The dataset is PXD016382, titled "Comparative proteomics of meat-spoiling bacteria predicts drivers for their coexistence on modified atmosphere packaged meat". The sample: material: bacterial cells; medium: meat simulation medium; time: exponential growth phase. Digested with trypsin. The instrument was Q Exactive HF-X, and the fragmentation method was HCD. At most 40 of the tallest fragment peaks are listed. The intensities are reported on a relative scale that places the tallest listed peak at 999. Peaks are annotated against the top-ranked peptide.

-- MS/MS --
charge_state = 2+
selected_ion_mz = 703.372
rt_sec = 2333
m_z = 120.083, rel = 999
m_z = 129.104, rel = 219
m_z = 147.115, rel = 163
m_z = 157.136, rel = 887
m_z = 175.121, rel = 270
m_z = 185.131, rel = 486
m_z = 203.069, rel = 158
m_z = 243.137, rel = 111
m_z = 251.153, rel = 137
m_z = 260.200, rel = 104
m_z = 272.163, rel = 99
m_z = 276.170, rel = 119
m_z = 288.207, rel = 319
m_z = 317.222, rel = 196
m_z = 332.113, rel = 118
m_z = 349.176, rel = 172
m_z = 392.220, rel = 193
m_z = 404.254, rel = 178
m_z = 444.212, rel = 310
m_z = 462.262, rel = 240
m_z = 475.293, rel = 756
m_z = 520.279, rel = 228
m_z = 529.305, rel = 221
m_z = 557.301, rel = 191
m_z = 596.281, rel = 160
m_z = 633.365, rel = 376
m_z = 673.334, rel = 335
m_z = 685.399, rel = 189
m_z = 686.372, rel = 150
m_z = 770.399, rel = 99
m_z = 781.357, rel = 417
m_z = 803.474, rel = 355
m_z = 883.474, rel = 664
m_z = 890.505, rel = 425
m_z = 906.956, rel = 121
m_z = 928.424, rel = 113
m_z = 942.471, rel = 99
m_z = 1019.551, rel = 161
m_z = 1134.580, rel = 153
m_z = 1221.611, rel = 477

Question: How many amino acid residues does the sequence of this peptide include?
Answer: Number of residues: 14.

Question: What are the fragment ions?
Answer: 147.115: y1, 392.220: y4, 520.279: y5, 633.365: y6, 803.474: y8, 890.505: y9, 1019.551: y10, 1134.580: y11, 1221.611: y12, 185.131: b2, 272.163: b3, 129.104: y1-H2O, 157.136: a2, 332.113: int. SDE

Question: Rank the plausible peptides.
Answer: ALSDESGIIQSSAK
Confidence: 0.99

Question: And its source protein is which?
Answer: ABC transporter permease (KII88_08685, A0AB35G0U7, Leuconostoc gelidum), residues 266 to 279; the same sequence is also encoded elsewhere (other genes: 3).

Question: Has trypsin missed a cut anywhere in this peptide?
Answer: None present.